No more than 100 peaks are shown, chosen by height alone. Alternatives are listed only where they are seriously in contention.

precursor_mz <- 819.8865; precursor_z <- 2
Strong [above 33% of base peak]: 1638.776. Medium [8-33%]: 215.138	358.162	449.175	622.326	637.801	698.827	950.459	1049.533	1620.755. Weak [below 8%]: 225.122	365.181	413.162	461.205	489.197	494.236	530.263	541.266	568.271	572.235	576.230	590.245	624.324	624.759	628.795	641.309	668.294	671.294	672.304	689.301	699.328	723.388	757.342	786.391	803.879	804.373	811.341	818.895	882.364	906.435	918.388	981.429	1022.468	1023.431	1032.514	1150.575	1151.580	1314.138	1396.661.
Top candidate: ELDMTVNDVKESMK
Certainty: 99%
Mods: none
Elemental formula: C67H115N17O26S2
Theoretical neutral mass: 1637.7641 Da
Precursor mass error: -3.4 ppm
Matched intensity: 67%
Bonds covered: 9 of 13
Protein: RNA polymerase primary sigma factor (rpoD, Q5ICN4)
Protein positions: 161-174
Order not shown by the fragments: E1-L2, N7-D8, S12-K14
Explained peaks:
a2 215.14
b2-H2O 225.12
b3 358.16
y3 365.18
a4 461.21
b4 489.20
y4 494.24
b5-H2O 572.24
b5 590.25
y5 622.33
b11-H2O^2 628.80
b11^2 637.80
y11^2 641.31
b6-H2O 671.29
b12-H2O^2 672.30
y12^2 698.83
y12^2 iso1 699.33
b8 918.39
y8 950.46
y9-NH3 1032.51
y9 1049.53
y10 1150.58
y10 iso1 1151.58
y12 1396.66
parent 1638.78

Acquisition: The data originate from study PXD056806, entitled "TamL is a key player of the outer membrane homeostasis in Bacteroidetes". The sample comes from Flavobacterium johnsoniae. The study asks what the TamA-like lipoprotein TamL does in the Bacteroidota Flavobacterium johnsoniae, using an IPTG-controlled TamL depletion strain. Cells were grown with IPTG (TamL expressed) or without it (TamL depleted), and outer membrane fractions and outer membrane vesicles were compared by label-free proteomics, with lipidomics and pull-downs as further analyses. Experimental condition: medium: CYE medium. Protease for the digest: trypsin. Data were collected on timsTOF Pro.